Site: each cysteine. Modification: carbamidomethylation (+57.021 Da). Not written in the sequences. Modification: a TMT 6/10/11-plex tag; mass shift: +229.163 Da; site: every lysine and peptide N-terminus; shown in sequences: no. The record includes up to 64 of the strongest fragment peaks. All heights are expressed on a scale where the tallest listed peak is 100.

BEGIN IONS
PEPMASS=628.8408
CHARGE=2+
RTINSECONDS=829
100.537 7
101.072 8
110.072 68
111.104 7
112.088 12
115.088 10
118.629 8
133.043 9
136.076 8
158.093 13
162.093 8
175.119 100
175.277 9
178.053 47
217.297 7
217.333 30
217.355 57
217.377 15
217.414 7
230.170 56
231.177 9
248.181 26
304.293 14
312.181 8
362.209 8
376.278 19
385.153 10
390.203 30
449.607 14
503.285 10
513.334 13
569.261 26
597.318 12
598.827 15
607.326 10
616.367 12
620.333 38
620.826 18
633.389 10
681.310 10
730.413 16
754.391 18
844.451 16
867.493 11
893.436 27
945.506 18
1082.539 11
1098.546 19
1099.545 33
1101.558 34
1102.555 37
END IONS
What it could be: {"CIINNTHR": "firm, 99%"}
Modified residues: only the fixed ones; Precursor mass error: +1.0 ppm; Intensity explained: 43%; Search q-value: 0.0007; Residues the ladder does not order: none
Interpreted peaks: 110.072 is Imm-H, 112.088 is Imm-R-NH3, 133.043 is Imm-C(cam), 158.093 is y1-NH3, 175.119 is y1, 230.170 is whole tag, 231.177 is whole tag isotope, 312.181 is y2, 362.209 is a1, 390.203 is b1, 503.285 is b2, 616.367 is b3, 620.333 is prec-NH3++, 730.413 is b4, 754.391 is y6, 844.451 is b5, 867.493 is y7, 945.506 is b6

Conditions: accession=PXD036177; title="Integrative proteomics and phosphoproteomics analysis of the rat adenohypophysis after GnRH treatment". Origin (species): Rattus norvegicus. The sample: material: adenohypophysis; multiplexed conditions: negative control and GnRH (gonadorelin) treated. Peptides were produced with trypsin as the protease. The mass spectrometer used was Q Exactive HF, with HCD as the fragmentation method.